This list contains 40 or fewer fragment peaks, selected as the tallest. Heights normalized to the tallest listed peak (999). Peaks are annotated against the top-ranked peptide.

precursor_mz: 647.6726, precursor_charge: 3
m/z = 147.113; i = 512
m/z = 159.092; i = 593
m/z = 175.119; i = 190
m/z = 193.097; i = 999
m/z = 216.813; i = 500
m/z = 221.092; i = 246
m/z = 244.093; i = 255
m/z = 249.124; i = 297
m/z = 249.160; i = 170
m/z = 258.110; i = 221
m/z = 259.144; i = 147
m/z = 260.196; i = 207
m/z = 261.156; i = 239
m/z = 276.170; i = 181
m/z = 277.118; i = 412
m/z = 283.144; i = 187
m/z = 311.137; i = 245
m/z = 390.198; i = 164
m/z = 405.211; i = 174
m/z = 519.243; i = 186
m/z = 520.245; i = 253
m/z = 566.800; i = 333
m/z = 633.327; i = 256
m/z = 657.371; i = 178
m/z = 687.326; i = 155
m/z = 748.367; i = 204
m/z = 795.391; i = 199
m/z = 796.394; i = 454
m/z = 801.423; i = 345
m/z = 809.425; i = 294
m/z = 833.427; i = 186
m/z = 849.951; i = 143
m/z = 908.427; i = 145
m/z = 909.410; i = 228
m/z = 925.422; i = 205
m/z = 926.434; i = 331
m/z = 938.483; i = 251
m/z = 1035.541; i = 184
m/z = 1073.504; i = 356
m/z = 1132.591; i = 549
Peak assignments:
y1 147.113
imm(W) 159.092
b2-NH3 259.144
y2 260.196
b2 276.170
b6++ 405.211
y10++ 566.800
y5 657.371
b13++ 748.367
y7 801.423
b6 809.425
y14++ 833.427
y8 938.483
y9 1035.541
y10 1132.591
Peptide: KFYIQEPPHGSPNWLK [99%]
Modified residues: none | Elemental formula: C93H133N23O23 | Calculated mass: 1939.9945 Da | Precursor mass error: +0.8 ppm | Explained intensity: 38% | Bonds covered: 9 of 15 | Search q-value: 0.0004 | Precursor neutral mass: 1939.996 Da | Order not shown by the fragments: K1-F2, Y3-E6, G10-S11, P12-N13

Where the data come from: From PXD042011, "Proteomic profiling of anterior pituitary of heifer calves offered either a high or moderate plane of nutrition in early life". The sample under study is from Bos taurus. Digest: trypsin. Instrument = Q Exactive HF; fragmentation = HCD.